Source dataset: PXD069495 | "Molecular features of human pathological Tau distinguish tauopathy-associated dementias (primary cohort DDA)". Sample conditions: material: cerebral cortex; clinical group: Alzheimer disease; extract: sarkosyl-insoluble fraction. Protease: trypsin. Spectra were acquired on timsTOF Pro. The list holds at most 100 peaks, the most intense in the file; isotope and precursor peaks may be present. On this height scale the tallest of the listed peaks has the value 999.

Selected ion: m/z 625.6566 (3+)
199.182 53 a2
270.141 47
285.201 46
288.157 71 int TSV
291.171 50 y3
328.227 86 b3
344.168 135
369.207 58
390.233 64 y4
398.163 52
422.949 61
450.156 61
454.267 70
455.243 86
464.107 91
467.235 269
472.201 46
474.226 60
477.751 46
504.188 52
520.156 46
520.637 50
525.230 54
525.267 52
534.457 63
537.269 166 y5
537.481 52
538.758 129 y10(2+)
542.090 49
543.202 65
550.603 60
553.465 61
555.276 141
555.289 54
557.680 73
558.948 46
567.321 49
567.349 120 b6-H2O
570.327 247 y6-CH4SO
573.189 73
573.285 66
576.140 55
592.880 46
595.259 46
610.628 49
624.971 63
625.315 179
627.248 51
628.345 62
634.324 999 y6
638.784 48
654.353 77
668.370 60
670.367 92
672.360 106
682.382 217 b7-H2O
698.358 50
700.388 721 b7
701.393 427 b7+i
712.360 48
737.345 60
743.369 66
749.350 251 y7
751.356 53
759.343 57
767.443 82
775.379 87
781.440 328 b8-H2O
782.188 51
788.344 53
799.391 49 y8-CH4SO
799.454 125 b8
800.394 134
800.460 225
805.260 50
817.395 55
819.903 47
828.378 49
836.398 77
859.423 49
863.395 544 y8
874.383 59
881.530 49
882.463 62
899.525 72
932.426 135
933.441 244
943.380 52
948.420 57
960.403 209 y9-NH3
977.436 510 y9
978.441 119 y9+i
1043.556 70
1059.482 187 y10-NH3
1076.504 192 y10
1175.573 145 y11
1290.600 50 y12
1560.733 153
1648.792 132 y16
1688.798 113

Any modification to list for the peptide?
Yes. Modification(s): oxidation on M14.

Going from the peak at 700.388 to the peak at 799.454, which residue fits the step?
The gap amounts to 99.066; the matching residue is valine (V) at residue mass 99.068.

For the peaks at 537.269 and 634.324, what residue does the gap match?
A difference of 97.055 is observed; it matches proline (P), residue mass 97.053.

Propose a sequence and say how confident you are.
LITSVADVVNNDPM[Oxidation]VGSK [very strong, 99%]

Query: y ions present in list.
y3, y4, y5, y6, y7, y8, y9, y10, y11, y12 and y16.